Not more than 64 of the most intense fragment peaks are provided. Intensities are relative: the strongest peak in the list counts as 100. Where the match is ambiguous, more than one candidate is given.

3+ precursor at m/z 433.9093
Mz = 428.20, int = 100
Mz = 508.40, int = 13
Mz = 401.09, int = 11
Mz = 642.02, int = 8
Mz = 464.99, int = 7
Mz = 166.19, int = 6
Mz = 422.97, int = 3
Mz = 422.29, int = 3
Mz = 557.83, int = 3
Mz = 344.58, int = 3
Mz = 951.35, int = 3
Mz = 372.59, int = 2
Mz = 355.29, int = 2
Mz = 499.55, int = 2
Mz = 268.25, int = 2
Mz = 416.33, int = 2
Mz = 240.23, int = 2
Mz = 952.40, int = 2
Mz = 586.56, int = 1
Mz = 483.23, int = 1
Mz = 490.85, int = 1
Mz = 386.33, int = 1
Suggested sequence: QGVSQLQIDRR
Estimated confidence: 99%
Mods: none
Calculated mass: 1298.7055 Da
Intensity explained: 29%
Backbone bonds with an ion: 6 of 10
Order taken from the database: Q1-G2, Q7-D9
Ions assigned:
| m/z | ion |
|---|---|
| 166.19 | y2 2+ |
| 344.58 | y5 2+ |
| 355.29 | b4-NH3 |
| 372.59 | y9 3+ |
| 401.09 | y6 2+ |
| 464.99 | y7 2+ |
| 508.40 | y8 2+ |
| 557.83 | y9 2+ |
| 951.35 | b9-H2O |
| 952.40 | b9-H2O iso1 |

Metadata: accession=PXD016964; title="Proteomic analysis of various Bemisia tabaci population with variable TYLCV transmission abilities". The analysed material came from Bemisia tabaci. Whole-body proteomes of nine laboratory-reared whitefly populations from two cryptic species (MEAM1 and MED) differing in their ability to transmit Tomato yellow leaf curl virus were compared. The aim was to find insect and bacterial symbiont proteins associated with efficient virus transmission, with three biological and three technical replicates per population. Recorded for this sample: material: whole adult insects; medium: cotton seedlings. Proteolytic enzyme: trypsin. The mass spectrometer used for acquisition was LTQ Orbitrap Velos. Expect fragment mass errors of up to 0.5 m/z.